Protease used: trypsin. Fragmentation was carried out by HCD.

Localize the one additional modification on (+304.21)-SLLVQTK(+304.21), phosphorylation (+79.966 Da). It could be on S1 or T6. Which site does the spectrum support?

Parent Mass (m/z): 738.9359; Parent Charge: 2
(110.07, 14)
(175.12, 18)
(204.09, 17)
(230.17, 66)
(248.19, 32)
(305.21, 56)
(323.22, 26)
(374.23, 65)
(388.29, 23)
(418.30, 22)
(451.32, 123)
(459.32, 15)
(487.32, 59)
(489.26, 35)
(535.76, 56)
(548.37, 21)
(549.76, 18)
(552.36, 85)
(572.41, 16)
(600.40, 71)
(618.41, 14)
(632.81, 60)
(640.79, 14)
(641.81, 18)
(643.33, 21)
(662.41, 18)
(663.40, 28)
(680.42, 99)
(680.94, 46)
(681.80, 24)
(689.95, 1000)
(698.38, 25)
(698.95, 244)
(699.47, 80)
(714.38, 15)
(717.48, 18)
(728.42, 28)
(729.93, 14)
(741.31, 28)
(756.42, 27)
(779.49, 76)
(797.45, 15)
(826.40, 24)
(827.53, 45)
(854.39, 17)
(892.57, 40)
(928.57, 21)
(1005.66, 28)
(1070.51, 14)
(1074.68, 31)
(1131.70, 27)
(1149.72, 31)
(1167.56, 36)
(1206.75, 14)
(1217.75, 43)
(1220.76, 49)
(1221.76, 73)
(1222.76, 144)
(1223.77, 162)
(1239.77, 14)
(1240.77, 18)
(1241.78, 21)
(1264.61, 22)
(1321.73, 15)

The modified residue is S1: (+304.21)-S(+79.97)LLVQTK(+304.21). The modification must be on S1, not on T6, to fit y2+ at 552.36, y3+ at 680.42 and y4+ at 779.49.

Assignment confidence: confident, 99%
Labelled peaks:
whole tag: 305.21
y1+: 451.32
b2-H3PO4+: 487.32
y2+: 552.36
b3-H3PO4+: 600.40
y3-H2O+: 662.41
y3-NH3+: 663.40
y3+: 680.42
precursor-H3PO4++: 689.95
b3+: 698.38
b4-H3PO4+: 699.47
precursor-H2O++: 729.93
y4+: 779.49
b4+: 797.45
b5-H3PO4+: 827.53
y5+: 892.57
b6-H3PO4+: 928.57
y6+: 1005.66